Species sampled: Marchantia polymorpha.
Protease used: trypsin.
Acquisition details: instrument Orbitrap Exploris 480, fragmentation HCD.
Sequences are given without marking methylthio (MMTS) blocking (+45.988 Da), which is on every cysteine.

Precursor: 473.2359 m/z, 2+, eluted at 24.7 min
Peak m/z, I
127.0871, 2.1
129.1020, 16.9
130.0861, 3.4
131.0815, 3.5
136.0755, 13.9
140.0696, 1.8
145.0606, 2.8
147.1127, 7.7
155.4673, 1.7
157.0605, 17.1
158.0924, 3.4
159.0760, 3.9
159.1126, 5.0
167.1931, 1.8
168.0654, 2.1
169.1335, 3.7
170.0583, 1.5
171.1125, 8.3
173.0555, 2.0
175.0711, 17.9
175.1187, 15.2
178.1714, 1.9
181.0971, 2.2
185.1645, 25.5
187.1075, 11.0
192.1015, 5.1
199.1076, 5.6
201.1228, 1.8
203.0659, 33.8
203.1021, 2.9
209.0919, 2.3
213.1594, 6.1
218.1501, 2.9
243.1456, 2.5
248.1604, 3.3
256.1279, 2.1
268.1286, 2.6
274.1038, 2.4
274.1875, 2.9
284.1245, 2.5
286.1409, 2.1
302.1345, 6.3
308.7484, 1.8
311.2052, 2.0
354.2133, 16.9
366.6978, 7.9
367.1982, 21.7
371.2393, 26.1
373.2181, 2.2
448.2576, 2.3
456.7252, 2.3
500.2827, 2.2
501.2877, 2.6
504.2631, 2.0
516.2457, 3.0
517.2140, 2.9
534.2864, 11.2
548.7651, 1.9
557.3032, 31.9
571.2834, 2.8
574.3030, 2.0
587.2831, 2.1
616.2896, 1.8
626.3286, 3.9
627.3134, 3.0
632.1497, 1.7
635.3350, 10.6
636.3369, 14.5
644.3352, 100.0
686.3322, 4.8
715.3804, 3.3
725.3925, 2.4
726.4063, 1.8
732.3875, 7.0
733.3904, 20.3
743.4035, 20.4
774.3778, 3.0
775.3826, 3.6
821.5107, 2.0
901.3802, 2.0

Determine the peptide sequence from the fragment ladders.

The precursor at m/z 473.2359, charge 2+, has a neutral mass of 944.457 Da.

y series read C-terminus first; origin at water plus a proton (19.018):
y1 175.1187: +156.1009 = R
y2 274.1875: +99.0688 = V
y3 371.2393: +97.0518 = P
y4 500.2827: +129.0434 = E
y5 557.3032: +57.0205 = G
y6 644.3352: +87.0320 = S
y7 743.4035: +99.0683 = V
Remaining mass between the last y ion and MH+: 202.06 = a gap that could be A + M, or D + S

b series, read from the N-terminus, beginning at a proton (1.007):
b2 203.0659: +202.0586 = a gap that could be A + M, or D + S
b3 302.1345: +99.0686 = V

From these steps alone: <gap 202.0586>VSGEPVR.

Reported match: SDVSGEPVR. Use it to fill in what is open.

202.0586: SD, 202.059 by calculation
Its calculated mass is 944.456 Da, and the precursor gives 944.457.

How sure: 0.99
Annotated peaks:
mz,ion
175.1187,y1+
274.1875,y2+
371.2393,y3+
500.2827,y4+
557.3032,y5+
644.3352,y6+
743.4035,y7+
203.0659,b2+
302.1345,b3+
158.0924,y1-NH3+
354.2133,y3-NH3+
626.3286,y6-H2O+
627.3134,y6-NH3+
725.3925,y7-H2O+
284.1245,b3-H2O+
175.0711,a2+
145.0606,int(SG)
159.1126,int(VS-CO)
187.1075,int(VS)
274.1038,int(SGE)